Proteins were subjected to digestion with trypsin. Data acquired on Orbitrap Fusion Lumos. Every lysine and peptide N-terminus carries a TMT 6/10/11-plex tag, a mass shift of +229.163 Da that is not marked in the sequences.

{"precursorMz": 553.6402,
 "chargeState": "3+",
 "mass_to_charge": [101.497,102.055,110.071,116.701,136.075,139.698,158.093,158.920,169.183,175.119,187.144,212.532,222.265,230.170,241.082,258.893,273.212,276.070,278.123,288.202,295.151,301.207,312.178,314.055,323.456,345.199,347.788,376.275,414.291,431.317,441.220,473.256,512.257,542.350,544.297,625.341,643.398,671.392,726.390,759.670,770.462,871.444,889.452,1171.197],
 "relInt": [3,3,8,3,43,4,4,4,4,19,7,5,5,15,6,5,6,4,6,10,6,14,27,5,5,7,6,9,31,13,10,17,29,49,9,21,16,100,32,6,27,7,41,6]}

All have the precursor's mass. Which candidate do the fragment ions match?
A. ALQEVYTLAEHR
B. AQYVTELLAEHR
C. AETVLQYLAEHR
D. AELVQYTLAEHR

Candidate A. Matches among the b and y ions: 12 for A, 6 for B, 6 for C and 9 for D.

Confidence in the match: 99%
Peak labels:
102.055 E immonium
110.071 H immonium
136.075 Y immonium
158.093 y1-NH3
175.119 y1
230.170 whole tag
273.212 a1
295.151 y2-NH3
301.207 b1
312.178 y2
414.291 b2
441.220 y3
512.257 y4
542.350 b3
625.341 y5
643.398 a4
671.392 b4
726.390 y6
770.462 b5
871.444 y7-H2O
889.452 y7